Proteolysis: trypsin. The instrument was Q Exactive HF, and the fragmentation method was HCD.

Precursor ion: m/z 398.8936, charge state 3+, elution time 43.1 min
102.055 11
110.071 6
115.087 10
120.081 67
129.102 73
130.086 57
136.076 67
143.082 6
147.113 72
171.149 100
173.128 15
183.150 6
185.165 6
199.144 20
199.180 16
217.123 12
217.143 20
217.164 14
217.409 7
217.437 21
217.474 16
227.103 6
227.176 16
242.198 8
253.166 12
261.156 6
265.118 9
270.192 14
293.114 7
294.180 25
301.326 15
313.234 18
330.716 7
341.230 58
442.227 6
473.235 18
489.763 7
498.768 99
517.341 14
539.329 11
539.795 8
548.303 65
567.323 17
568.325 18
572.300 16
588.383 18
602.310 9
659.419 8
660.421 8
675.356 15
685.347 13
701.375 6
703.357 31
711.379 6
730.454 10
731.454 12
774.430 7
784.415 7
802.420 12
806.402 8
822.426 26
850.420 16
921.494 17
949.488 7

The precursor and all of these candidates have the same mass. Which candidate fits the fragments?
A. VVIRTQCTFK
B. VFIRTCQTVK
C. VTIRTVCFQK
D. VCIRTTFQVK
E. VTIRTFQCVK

Answer A: VVIRTQCTFK. Matched b and y ions: 6 for A, 3 for B, 2 for C, 4 for D and 3 for E.

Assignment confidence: 99%
Ions assigned: 171.15 a2, 498.77 y8^2, 129.10 y1-18, 147.11 y1, 120.08 immonium F, 548.30 y9^2, 130.09 y1-17, 294.18 y2, 199.14 b2, 539.80 y9-17^2, 489.76 y8-18^2, 442.23 y7^2
Probably mixed in: RLAPEYEAAATRLK [z=4] - 270.19 b2, 341.23 b3, 567.32 b5, 588.38 y5, 659.42 y6, 730.45 y7